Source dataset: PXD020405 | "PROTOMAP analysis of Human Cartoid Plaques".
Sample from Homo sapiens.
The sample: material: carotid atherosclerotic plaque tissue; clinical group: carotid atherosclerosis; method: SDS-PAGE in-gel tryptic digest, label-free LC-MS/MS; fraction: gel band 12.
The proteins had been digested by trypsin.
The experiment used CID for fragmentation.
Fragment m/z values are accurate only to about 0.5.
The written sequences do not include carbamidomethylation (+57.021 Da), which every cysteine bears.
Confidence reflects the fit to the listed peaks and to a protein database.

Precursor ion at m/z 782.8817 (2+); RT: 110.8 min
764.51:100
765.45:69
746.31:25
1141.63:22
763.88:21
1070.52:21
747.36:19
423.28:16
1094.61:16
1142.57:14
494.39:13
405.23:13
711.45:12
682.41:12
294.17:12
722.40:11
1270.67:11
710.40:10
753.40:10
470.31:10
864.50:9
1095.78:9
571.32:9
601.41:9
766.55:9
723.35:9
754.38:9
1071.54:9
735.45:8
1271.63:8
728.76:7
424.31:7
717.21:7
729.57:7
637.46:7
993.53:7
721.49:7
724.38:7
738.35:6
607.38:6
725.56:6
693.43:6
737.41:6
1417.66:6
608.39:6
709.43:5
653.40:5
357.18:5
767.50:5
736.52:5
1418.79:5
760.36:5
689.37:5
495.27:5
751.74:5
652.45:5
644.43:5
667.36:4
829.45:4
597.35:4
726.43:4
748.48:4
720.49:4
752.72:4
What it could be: {"M[+15.9949]M[+15.9949]EFLQLMSKFK": 0.90}
Modified residues: oxidation on M1 and oxidation on M2; Theoretical neutral mass: 1563.7499 Da; Mass error: -0.7 ppm; Intensity explained: 17%; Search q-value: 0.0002; Protein match: Ubiquitin-associated protein 1 (UBAP1, Q9NZ09); Position in protein: 457-468; Taxon: Homo sapiens
Fragment ions: y9 1141.63, y9 iso1 1142.57, y3-NH3 405.23, y2 294.17, y10 1270.67, y6 753.40, y7-NH3 864.50, b4 or y9++ 571.32, y6-H2O 735.45, y11 1417.66, y11++ 709.43, y6-H2O iso1 736.52